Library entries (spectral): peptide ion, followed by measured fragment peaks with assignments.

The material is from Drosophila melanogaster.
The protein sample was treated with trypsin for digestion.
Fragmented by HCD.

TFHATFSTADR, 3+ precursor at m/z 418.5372
880.4869 Th, 0.107 | 783.4316 Th, 0.077 | 684.3642 Th, 0.394 | 646.4142 Th, 0.753 | 645.4114 Th, 0.576
621.3373 Th, 0.066 | 571.2795 Th, 0.192 | 558.2700 Th, 0.096 b5 | 549.2654 Th, 0.200 y5 | 548.3586 Th, 0.111
540.2592 Th, 0.086 b5-H2O | 513.2440 Th, 0.193 | 462.2330 Th, 0.271 y4 | 457.2210 Th, 0.111 b4 | 440.7468 Th, 0.077
435.2735 Th, 0.168 | 386.1837 Th, 0.100 b3 | 361.1844 Th, 0.321 y3 | 323.7104 Th, 0.162 | 323.2090 Th, 0.102
303.3987 Th, 0.065 | 303.2151 Th, 0.121 | 290.1474 Th, 0.136 y2 | 285.1357 Th, 0.076 | 221.1295 Th, 0.199 a2
214.1196 Th, 0.077 | 209.6930 Th, 0.224 | 209.1043 Th, 0.131 | 197.1294 Th, 0.125 | 190.1347 Th, 0.141
189.1282 Th, 0.091 | 183.1501 Th, 0.134 | 175.1197 Th, 0.498 y1 | 169.1343 Th, 0.200 | 159.0771 Th, 0.151
147.1135 Th, 0.114 | 131.0822 Th, 0.278 | 129.1030 Th, 1.000 | 120.0815 Th, 0.697 immonium F | 110.0721 Th, 0.205 immonium H
Certainty: 0.99

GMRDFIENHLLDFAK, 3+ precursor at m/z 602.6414
1100.4932 Th, 0.071 b9 | 963.4384 Th, 0.587 b8 | 935.4453 Th, 0.079 a8 | 866.4213 Th, 0.118 y14-NH3²⁺ | 849.3981 Th, 0.286 b7
843.4723 Th, 0.069 y7 | 790.5614 Th, 0.130 | 789.5542 Th, 0.096 | 721.3528 Th, 0.266 b12²⁺ | 720.3543 Th, 0.161 b6
706.4167 Th, 0.285 y6 | 607.2693 Th, 0.114 b5 | 593.3366 Th, 0.237 y5 | 550.7513 Th, 0.108 b9²⁺ | 542.2429 Th, 0.063 b9-NH3²⁺
536.7540 Th, 0.144 | 460.1991 Th, 0.070 b4 | 365.2191 Th, 0.233 y3 | 342.2029 Th, 0.068 LLD internal | 340.2606 Th, 0.089
303.4103 Th, 0.152 | 303.3880 Th, 0.113 | 227.1762 Th, 0.136 LL internal | 226.1192 Th, 0.090 | 218.1506 Th, 0.151 y2
209.1750 Th, 0.097 | 209.1635 Th, 1.000 | 201.1239 Th, 0.071 y2-NH3 | 199.1813 Th, 0.094 LL-CO internal | 183.1500 Th, 0.072
159.0916 Th, 0.069 | 147.1133 Th, 0.490 y1 | 143.1184 Th, 0.071 | 136.0763 Th, 0.239 | 130.0869 Th, 0.474 y1-NH3
130.0657 Th, 0.086 | 129.1029 Th, 0.471 y1-H2O | 120.0814 Th, 0.385 immonium F | 110.0720 Th, 0.698 immonium H | 102.0557 Th, 0.064 immonium E
Certainty: 0.99

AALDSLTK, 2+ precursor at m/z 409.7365
747.4283 Th, 0.238 y7 | 676.3909 Th, 0.946 y6 | 631.3430 Th, 0.086 | 563.3063 Th, 0.657 y5 | 548.2854 Th, 1.000
544.1515 Th, 0.110 | 448.2788 Th, 0.362 y4 | 414.2480 Th, 0.121 | 365.1302 Th, 0.067 | 361.2464 Th, 0.082 y3
332.6119 Th, 0.139 | 316.1517 Th, 0.119 LDS internal | 303.4087 Th, 0.068 | 303.1351 Th, 0.094 | 298.1410 Th, 0.080 LDS-H2O internal
286.0134 Th, 0.106 | 275.1402 Th, 0.114 | 271.0262 Th, 0.386 | 248.1615 Th, 0.322 y2 | 243.0312 Th, 0.118
230.1510 Th, 0.080 y2-H2O | 229.9994 Th, 0.080 | 229.1190 Th, 0.077 LD internal | 227.1151 Th, 0.101 | 213.0206 Th, 0.082
201.1245 Th, 0.086 SL internal | 184.1328 Th, 0.088 | 175.1199 Th, 0.253 | 159.1136 Th, 0.129 | 157.1343 Th, 0.164
156.0775 Th, 0.242 | 147.1135 Th, 0.147 y1 | 143.0822 Th, 0.420 b2 | 130.0869 Th, 0.068 y1-NH3 | 129.1030 Th, 0.465 y1-H2O
120.0816 Th, 0.079 | 115.0874 Th, 0.842 a2 | 112.0877 Th, 0.189 | 110.0721 Th, 0.150 | 107.0501 Th, 0.147
Certainty: 0.99

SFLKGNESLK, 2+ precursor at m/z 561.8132
958.4178 Th, 0.154 | 888.5204 Th, 0.183 y8 | 864.3105 Th, 0.057 | 843.3903 Th, 0.241 | 834.3810 Th, 0.061
784.3066 Th, 0.092 | 775.4343 Th, 0.239 y7 | 712.3472 Th, 0.291 | 647.3394 Th, 0.342 | 621.2397 Th, 0.046
581.3068 Th, 0.235 | 479.7112 Th, 0.041 | 453.2107 Th, 0.086 | 410.1407 Th, 0.145 | 388.2215 Th, 0.045 y7²⁺
347.2315 Th, 0.040 y3 | 346.2099 Th, 0.056 | 338.1835 Th, 1.000 | 303.4025 Th, 0.119 | 279.0986 Th, 0.309
260.1976 Th, 0.093 y2 | 258.1462 Th, 0.051 | 251.1036 Th, 0.174 | 242.1875 Th, 0.070 y2-H2O | 235.1085 Th, 0.267 b2
235.0944 Th, 0.046 | 233.0930 Th, 0.097 | 219.0808 Th, 0.046 | 210.1644 Th, 0.377 | 207.1138 Th, 0.453 a2
198.1136 Th, 0.125 | 175.1197 Th, 0.136 | 147.1135 Th, 0.245 y1 | 136.0764 Th, 0.502 | 133.0438 Th, 0.065
130.0869 Th, 0.126 y1-NH3 | 129.1029 Th, 0.540 y1-H2O | 120.0815 Th, 0.099 immonium F | 110.0721 Th, 0.059 | 104.0537 Th, 0.214
Certainty: 0.99

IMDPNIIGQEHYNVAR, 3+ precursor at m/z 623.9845
1299.6873 Th, 0.090 y11 | 1186.6023 Th, 0.505 y10 | 1073.5168 Th, 0.873 y9 | 1020.5793 Th, 0.110 | 1016.4901 Th, 0.104 y8
990.5150 Th, 0.144 | 888.4360 Th, 0.198 y7 | 813.4083 Th, 0.095 y14²⁺ | 759.3929 Th, 0.257 y6 | 755.8948 Th, 0.320 y13²⁺
650.8498 Th, 0.106 y11²⁺ M+1 | 650.3448 Th, 0.103 y11²⁺ | 622.3320 Th, 0.184 y5 | 614.8160 Th, 0.139 | 593.8047 Th, 0.187 y10²⁺
537.2628 Th, 0.213 y9²⁺ | 472.2910 Th, 0.092 | 459.2693 Th, 0.102 y4 | 440.2158 Th, 0.242 DPNI internal | 412.2211 Th, 0.152
392.2031 Th, 0.085 | 360.1606 Th, 0.200 b3 | 327.1313 Th, 0.291 DPN internal | 325.1883 Th, 0.456 PNI internal | 303.3925 Th, 0.141
265.1192 Th, 0.138 | 245.1330 Th, 0.194 b2 | 240.0989 Th, 0.094 | 228.1353 Th, 0.552 NI internal | 227.1765 Th, 0.139 II internal
217.1380 Th, 0.898 a2 | 212.1040 Th, 0.551 PN internal | 200.1403 Th, 0.339 NI-CO internal | 199.1816 Th, 0.232 II-CO internal | 183.1134 Th, 0.103
175.1199 Th, 0.152 y1 | 169.1344 Th, 1.000 | 136.0763 Th, 0.125 immonium Y | 129.1030 Th, 0.159 | 104.0538 Th, 0.087 immonium M
Certainty: 0.99